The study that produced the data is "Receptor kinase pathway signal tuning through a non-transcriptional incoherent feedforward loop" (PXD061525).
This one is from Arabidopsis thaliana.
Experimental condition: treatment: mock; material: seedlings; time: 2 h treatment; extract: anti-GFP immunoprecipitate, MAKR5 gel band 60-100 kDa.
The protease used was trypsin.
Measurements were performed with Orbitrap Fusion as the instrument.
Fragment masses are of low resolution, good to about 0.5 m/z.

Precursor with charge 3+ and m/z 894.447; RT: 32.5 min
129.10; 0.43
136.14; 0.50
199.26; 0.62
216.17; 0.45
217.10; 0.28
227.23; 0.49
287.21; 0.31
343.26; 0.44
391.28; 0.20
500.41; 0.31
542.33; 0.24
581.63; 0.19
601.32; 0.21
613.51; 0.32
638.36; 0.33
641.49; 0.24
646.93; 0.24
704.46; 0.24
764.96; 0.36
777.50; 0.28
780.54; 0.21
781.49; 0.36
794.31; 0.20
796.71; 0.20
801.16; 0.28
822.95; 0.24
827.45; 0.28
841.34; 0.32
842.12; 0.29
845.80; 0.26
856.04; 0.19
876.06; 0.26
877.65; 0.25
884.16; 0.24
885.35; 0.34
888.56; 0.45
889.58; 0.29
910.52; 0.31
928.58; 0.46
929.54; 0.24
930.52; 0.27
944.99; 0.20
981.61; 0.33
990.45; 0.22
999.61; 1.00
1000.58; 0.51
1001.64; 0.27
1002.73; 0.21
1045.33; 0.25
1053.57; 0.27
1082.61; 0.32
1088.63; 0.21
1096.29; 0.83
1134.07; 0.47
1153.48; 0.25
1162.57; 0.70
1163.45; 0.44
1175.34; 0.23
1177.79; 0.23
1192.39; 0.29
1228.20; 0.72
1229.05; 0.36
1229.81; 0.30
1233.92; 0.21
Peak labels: 129.10: y(1)-H2O, 136.14: imm. Y, 199.26: a(2), 227.23: b(2), 343.26: y(3), 500.41: y(9)++, 638.36: y(11)++, 780.54: b(21)+++, 794.31: b(7), 841.34: y(7), 877.65: b(16)++, 928.58: y(8), 929.54: y(8) 13C, 999.61: y(9), 1000.58: y(9) 13C, 1096.29: y(20)++, 1162.57: y(10), 1163.45: y(10) 13C, 1177.79: y(21)++, 1228.20: y(22)++
Candidate peptides: {"LLTYSSELKDGQALYASSNC[+57.0215]HPVK": 0.90}
Mods: carbamidomethylation on C20 | Formula: C117H185N31O39S | Monoisotopic mass: 2680.3167 Da | Intensity explained: 43% | Cleavages seen: 10 of 23 | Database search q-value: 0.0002